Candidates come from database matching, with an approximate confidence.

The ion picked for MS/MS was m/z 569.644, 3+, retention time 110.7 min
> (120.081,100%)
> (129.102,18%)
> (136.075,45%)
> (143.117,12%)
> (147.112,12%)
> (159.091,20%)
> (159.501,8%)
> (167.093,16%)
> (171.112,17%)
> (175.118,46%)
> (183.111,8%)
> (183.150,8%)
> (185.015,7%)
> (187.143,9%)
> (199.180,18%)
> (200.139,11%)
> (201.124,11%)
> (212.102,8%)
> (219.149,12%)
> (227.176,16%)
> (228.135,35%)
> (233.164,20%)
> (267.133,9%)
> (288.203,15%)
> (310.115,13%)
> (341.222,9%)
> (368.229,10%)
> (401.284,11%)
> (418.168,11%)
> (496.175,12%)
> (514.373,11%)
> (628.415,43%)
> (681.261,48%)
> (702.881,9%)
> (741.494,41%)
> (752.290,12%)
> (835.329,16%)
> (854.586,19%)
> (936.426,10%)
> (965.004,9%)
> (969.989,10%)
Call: (cam)-HDADGQATLLNLLLR (low, 55%); H(cam)DADGQATLLNLLLR (very low, 15%)
Too few site-determining ions to place the modification firmly.
Measured neutral mass: 1705.910 Da
Peak annotations under the best match: {"y1": 175.118, "y2": 288.203, "y3": 401.284, "y4": 514.373, "y5": 628.415, "y6": 741.494, "y7": 854.586, "b2": 310.115, "b4": 496.175, "b6": 681.261, "b7": 752.290, "b8-H2O": 835.329, "b8-H2O 2+": 418.168, "a1": 167.093, "int LL-CO": 199.180, "int LN-CO": 200.139, "int LL": 227.176, "int LN": 228.135}

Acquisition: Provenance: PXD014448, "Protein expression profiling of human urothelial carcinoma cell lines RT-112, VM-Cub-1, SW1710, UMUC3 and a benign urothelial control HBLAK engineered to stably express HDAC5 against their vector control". The sample was prepared from Homo sapiens. Proteolysis was carried out with trypsin. Note that the data were acquired on Q Exactive with HCD fragmentation.